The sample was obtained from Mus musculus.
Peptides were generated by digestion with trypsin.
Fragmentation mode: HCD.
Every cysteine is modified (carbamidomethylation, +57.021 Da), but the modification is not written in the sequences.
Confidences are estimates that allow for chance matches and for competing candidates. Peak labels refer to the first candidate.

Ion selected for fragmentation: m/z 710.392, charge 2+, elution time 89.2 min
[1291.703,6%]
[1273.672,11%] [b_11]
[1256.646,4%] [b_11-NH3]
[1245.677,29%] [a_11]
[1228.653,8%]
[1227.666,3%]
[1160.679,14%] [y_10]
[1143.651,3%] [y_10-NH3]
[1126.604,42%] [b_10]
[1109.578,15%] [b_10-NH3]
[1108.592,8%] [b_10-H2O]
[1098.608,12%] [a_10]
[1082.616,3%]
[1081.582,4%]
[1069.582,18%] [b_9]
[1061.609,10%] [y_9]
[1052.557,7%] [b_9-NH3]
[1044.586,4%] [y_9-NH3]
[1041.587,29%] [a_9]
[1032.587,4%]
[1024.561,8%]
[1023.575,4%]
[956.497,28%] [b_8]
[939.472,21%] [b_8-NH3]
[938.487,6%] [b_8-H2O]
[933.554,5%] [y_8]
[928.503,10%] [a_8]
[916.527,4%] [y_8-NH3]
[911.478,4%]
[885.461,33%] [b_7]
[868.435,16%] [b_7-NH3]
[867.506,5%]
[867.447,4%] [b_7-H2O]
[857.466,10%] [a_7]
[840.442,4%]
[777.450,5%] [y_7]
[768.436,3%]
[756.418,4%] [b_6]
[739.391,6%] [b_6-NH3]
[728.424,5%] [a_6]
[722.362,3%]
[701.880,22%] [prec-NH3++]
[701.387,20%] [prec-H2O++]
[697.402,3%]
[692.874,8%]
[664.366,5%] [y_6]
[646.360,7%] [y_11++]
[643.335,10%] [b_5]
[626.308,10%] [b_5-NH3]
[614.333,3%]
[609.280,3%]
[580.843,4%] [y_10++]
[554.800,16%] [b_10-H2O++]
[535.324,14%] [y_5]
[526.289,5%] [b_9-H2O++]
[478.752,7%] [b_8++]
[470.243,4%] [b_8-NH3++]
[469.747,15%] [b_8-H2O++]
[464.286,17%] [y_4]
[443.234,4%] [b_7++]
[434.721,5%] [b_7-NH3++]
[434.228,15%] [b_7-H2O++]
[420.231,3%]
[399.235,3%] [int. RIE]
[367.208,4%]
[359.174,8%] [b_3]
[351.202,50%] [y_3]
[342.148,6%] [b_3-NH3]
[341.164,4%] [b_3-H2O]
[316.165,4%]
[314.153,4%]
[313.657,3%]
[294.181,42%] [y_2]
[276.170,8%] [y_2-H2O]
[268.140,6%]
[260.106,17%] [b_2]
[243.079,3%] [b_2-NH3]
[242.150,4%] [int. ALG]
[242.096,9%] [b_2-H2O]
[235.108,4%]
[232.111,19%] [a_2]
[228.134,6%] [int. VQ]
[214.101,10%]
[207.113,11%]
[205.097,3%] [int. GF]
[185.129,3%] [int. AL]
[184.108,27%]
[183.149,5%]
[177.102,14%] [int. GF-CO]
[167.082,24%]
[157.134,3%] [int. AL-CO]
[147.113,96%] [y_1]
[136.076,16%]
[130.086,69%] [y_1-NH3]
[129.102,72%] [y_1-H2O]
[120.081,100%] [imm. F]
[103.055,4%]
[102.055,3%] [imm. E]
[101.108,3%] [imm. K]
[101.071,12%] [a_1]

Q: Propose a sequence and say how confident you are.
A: QMVQRIEALGFK (confidence 0.99)